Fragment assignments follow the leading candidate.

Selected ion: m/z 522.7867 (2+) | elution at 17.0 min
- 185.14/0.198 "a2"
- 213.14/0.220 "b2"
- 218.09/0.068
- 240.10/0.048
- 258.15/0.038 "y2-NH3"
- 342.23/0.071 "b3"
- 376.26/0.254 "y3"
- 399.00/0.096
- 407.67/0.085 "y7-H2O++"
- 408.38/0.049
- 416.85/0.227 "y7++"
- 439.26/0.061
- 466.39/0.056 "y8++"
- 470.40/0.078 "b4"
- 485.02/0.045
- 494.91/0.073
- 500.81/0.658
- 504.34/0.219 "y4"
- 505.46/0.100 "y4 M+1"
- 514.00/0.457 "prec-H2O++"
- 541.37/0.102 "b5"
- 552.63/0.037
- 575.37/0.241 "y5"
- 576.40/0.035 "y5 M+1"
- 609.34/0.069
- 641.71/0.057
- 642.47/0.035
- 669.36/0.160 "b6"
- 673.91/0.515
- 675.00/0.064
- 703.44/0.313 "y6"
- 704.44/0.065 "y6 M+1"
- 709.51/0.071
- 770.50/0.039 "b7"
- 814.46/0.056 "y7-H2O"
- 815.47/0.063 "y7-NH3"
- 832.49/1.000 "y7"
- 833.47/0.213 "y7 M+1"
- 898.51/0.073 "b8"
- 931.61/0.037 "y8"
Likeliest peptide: LVEQAQTQK
How sure: confident, 99%
Modified residues: none
Chemical formula: C44H77N13O16
Calculated mass: 1043.5611 Da
Mass error: -2.2 ppm
Explained intensity: 69%
Bonds covered: 8 of 8
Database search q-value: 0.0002
Organism: Mycobacterium tuberculosis

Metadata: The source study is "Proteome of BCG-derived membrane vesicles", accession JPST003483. This sample is of Mycobacterium tuberculosis variant bovis BCG origin. Experimental condition: strain: BCG; material: membrane vesicles; extract: SDS-PAGE in-gel tryptic digest. The digest was prepared with trypsin. Measured on LTQ Orbitrap Velos Pro. The fragment scans are low resolution (about ±0.5 m/z).